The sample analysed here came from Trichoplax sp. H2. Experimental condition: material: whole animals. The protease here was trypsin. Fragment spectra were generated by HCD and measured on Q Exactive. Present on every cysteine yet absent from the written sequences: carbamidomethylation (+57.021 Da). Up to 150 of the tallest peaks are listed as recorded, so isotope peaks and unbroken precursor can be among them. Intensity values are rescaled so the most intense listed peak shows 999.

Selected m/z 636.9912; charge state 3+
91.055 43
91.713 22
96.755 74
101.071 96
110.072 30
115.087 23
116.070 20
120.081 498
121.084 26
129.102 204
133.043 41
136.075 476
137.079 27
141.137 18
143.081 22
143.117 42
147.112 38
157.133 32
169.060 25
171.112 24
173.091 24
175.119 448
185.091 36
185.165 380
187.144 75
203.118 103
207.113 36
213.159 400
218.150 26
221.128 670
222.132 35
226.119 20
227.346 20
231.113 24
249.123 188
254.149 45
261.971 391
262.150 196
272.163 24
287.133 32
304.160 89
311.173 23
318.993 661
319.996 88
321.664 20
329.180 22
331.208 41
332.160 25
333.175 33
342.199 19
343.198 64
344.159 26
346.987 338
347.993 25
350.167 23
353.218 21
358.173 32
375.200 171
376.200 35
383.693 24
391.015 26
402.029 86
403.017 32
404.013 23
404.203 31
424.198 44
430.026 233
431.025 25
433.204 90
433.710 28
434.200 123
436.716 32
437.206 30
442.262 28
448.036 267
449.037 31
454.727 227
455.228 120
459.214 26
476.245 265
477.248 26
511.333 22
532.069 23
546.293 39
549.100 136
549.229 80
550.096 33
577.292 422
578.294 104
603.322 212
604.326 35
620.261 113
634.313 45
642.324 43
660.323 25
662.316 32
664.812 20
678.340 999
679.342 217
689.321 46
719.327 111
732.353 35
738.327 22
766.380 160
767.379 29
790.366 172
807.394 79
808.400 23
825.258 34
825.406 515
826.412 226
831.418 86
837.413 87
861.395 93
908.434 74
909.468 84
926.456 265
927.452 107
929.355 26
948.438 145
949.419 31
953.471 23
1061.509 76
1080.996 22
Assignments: 101.071 imm(Q), 133.043 imm(C(cam)), 136.075 imm(Y), 137.079 imm(Y) iso1, 175.119 y1, 331.208 y3, 342.199 b6 2+, 383.693 y7 2+, 546.293 y5, 603.322 y6, 604.326 y6 iso1, 662.316 y12 2+, 766.380 y7, 767.379 y7 iso1, 790.366 y14-NH3 2+, 837.413 y8, 909.468 b8
Peptide: AKLICPPEYAYGSQGVR
Reliability: 0.90
Alternatives: -
Molecular formula: C85H133N23O25S | Share of listed intensity explained: 15% | Backbone bonds with an ion: 9 of 16 | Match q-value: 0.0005 | Protein: peptidylprolyl isomerase (TRIADDRAFT_50462, B3S1U6) | Position in protein: 75-91 | Neutral mass: 1907.952 Da | Residues the ladder does not order: A1-C5, P7-E8, S13-Q14, G15-V16